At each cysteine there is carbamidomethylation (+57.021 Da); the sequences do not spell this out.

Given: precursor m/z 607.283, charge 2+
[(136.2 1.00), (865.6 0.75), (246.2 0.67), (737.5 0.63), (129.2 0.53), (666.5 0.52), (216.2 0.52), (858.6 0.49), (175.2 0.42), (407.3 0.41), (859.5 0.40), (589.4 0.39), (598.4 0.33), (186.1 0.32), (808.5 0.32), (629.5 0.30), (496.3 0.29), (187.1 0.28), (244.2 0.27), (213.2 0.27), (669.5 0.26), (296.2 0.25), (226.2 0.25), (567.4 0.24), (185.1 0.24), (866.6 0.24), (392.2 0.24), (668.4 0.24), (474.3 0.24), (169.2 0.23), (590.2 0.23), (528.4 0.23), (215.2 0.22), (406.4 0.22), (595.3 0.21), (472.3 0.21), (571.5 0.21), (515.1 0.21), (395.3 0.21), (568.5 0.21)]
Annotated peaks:
136.2: Imm-Y
865.6: y9
246.2: y2
737.5: y7
666.5: y6
175.2: y1
598.4: precursor-H2O^2+
186.1: b3
808.5: y8
866.6: y9 isotope
406.4: b5
595.3: y5
515.1: y10^2+
Candidates:
  GGAYGAAASFDAR - very high
Mods: none; Calculated mass: 1212.5523 Da; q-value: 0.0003; Protein: Metalloprotease, putative (DR_0617, Q9RWP9); Protein positions: 856-868; Taxon: Deinococcus radiodurans; Precursor neutral mass: 1212.551 Da

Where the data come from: enzyme=trypsin. The fragments were produced by HCD. Expect fragment mass errors of up to 0.5 m/z.